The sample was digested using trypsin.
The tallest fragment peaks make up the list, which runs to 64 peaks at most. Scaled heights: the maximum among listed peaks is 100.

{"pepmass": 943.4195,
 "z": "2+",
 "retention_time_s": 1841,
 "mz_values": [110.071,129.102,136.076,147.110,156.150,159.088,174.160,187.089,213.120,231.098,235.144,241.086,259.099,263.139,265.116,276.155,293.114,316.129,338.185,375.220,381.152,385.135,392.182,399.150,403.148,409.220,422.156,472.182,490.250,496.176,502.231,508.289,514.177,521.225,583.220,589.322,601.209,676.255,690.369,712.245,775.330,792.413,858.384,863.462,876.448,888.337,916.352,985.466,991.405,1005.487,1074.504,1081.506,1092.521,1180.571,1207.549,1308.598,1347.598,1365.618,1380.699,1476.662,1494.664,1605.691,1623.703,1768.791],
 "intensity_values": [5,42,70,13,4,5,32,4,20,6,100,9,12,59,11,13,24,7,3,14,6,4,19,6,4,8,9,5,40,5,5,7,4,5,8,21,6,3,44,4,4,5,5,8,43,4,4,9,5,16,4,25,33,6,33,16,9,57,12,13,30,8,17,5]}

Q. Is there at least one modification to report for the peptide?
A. No, nothing to report.

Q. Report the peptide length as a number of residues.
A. Its length is 16 residues.

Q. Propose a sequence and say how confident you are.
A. VYEEGTDSEWTVDVEK, probability 99%

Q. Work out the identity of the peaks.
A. 129.102 = y1-H2O | 136.076 = immonium Y | 235.144 = a2 | 263.139 = b2 | 265.116 = int YE-CO | 276.155 = y2 | 293.114 = int YE | 316.129 = int EW | 375.220 = y3 | 392.182 = b3 | 403.148 = int EGTD | 422.156 = int YEE | 490.250 = y4 | 502.231 = int WTVD | 521.225 = b4 | 589.322 = y5 | 690.369 = y6 | 876.448 = y7 | 1005.487 = y8 | 1074.504 = y9-H2O | 1092.521 = y9 | 1207.549 = y10 | 1308.598 = y11 | 1347.598 = y12-H2O | 1365.618 = y12 | 1476.662 = y13-H2O | 1494.664 = y13 | 1605.691 = y14-H2O | 1623.703 = y14

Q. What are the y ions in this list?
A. y2, y3, y4, y5, y6, y7, y8, y9, y10, y11, y12, y13 and y14.

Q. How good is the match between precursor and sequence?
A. Calc. m/z 943.4205, error -1.1 ppm.

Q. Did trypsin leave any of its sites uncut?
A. The peptide contains none.

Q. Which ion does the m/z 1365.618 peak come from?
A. m/z 1365.618 represents y12, namely the last 12 residues (GTDSEWTVDVEK), charge 1+.